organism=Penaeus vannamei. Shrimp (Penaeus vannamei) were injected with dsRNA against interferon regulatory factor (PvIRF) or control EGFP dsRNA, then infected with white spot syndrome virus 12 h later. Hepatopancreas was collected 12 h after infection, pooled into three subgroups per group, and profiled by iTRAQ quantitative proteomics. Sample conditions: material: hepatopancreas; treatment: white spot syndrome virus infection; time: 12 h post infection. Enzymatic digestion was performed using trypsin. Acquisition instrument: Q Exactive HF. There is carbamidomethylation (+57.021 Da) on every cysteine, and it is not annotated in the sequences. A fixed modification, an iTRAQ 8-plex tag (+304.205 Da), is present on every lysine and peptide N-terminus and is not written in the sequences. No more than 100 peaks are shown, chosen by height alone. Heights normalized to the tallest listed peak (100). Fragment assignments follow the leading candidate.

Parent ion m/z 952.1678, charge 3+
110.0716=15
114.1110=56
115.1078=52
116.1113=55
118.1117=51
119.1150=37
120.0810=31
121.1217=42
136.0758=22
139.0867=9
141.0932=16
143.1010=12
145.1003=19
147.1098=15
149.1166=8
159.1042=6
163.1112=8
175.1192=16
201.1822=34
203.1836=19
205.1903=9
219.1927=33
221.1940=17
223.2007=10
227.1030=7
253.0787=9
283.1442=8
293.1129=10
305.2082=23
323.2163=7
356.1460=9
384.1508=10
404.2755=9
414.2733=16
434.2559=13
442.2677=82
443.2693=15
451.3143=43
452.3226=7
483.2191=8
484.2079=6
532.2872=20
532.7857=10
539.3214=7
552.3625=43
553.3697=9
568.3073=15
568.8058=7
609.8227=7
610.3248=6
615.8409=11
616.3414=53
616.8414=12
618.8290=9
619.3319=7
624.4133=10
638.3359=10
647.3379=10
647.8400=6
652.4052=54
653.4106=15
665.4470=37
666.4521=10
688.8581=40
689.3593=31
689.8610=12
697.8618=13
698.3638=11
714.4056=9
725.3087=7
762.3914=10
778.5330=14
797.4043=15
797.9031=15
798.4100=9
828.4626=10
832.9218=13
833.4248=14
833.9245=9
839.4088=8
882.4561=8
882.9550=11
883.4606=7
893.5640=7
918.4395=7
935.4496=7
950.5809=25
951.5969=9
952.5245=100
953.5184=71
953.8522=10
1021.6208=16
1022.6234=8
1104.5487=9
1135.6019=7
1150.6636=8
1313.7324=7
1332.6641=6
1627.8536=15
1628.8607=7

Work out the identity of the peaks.
Imm-H (110.0716) | reporter ion (114.1110) | reporter ion (115.1078) | reporter ion (116.1113) | reporter ion (118.1117) | reporter ion (119.1150) | reporter ion (121.1217) | Imm-Y (136.0758) | internal PE (227.1030) | internal YE (293.1129) | internal PEE (356.1460) | a1 (414.2733) | b1 (442.2677) | b1 iso1 (443.2693) | y1 (451.3143) | b2 (539.3214) | y2 (552.3625) | y2 iso1 (553.3697) | b8^2 (568.3073) | b8^2 iso1 (568.8058) | b9-H2O^2 (609.8227) | b9-H2O^2 iso1 (610.3248) | b9^2 (618.8290) | b9^2 iso1 (619.3319) | a3 (624.4133) | b10-H2O^2 (638.3359) | b10^2 (647.3379) | b10^2 iso1 (647.8400) | b3 (652.4052) | b3 iso1 (653.4106) | y3 (665.4470) | y3 iso1 (666.4521) | b11-H2O^2 (688.8581) | b11-H2O^2 iso1 (689.3593) | b11-H2O^2 iso2 (689.8610) | b11^2 (697.8618) | b11^2 iso1 (698.3638) | b12-H2O^2 (762.3914) | y4 (778.5330) | y5 (893.5640) | y7 (1021.6208) | y7 iso1 (1022.6234) | b8 (1135.6019) | y8 (1150.6636) | y9 (1313.7324)

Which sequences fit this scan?
HPIPEEGATGTFYEAGDILTK
Reliability: secure

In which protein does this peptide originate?
Peptidase M13 N-terminal domain-containing protein (C7M84_011757, A0A423T0G7), residues 364 to 384.

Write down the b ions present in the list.
b1, b2, b3, b8, b9, b10 and b11.

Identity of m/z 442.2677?
At m/z 442.2677: b1, corresponding to the first residue (H), charge 1+.

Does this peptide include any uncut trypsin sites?
No.